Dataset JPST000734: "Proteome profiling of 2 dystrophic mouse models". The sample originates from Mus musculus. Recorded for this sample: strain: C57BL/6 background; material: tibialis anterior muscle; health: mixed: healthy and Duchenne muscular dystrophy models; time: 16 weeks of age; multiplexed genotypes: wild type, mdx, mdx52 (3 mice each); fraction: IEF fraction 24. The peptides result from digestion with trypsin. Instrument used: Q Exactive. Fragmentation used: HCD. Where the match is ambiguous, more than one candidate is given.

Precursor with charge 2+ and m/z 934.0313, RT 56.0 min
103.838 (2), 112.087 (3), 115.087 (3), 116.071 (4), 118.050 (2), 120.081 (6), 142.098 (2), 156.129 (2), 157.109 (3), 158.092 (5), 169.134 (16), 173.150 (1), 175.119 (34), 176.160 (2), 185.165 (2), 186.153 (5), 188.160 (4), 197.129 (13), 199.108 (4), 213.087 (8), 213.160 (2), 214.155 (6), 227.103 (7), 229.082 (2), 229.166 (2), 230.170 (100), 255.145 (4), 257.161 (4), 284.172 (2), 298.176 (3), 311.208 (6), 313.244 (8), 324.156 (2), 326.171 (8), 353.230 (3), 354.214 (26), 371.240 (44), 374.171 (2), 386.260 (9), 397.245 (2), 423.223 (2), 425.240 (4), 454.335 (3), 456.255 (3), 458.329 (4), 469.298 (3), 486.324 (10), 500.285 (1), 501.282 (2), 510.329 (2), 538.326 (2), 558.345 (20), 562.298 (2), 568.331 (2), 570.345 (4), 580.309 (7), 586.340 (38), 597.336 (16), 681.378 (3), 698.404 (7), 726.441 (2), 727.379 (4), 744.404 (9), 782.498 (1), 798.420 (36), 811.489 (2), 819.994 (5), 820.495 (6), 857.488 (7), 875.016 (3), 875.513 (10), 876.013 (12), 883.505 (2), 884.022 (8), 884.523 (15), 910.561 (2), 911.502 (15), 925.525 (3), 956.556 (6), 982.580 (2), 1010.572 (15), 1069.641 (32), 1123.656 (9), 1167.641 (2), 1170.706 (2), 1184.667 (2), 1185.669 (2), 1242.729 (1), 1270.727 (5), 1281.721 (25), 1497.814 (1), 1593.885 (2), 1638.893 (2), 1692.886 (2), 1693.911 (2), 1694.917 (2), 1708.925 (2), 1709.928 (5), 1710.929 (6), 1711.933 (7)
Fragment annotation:
y1 +R: 175.119
y3 +PV: 371.240
y4 +E: 500.285
y5 +P: 597.336
y6 +F: 744.404
y7 +L: 857.488
y8 +V: 956.556
y9 +I: 1069.641
y10 +D: 1184.667
y11 +P: 1281.721
b2 +[TMT6plex]-QK[Succinyl]: 586.340
b4 +PD: 798.420
b5 +I: 911.502
b6 +V: 1010.572
b7 +L: 1123.656
b8 +F: 1270.727
b11 +PEP: 1593.885
y1-18: 157.109
y1-17: 158.092
y2-17: 257.161
y3-18: 353.230
y3-17: 354.214
y5-17: 580.309
y6-17: 727.379
y10-17: 1167.641
b2-18: 568.331
a2: 558.345
a5: 883.505
a6: 982.580
a8: 1242.729
precursor-17^2+: 925.525
int PV-28: 169.134
int IV-28: 185.165
int PV: 197.129
int PE-28: 199.108
int PD: 213.087
int IV: 213.160
int PE: 227.103
int K[Succinyl]P-28: 298.176
int PEP: 324.156
int K[Succinyl]P: 326.171
int FPE: 374.171
int PEPV: 423.223
int PDIV: 425.240
int PDIVL: 538.326
imm. R-17: 112.087
imm. F: 120.081
whole tag: 230.170
y10 isotope: 1185.669
Possible identities:
1. [TMT6plex]-QK[Succinyl]PDIVLFPEPVR, 90%
Formula: C84[13C]4H140N19[15N]O24 | Error: +1.4 ppm | Matched intensity: 73% | Bond coverage: 11 of 12 | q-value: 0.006 | Order taken from the database: Q1-K2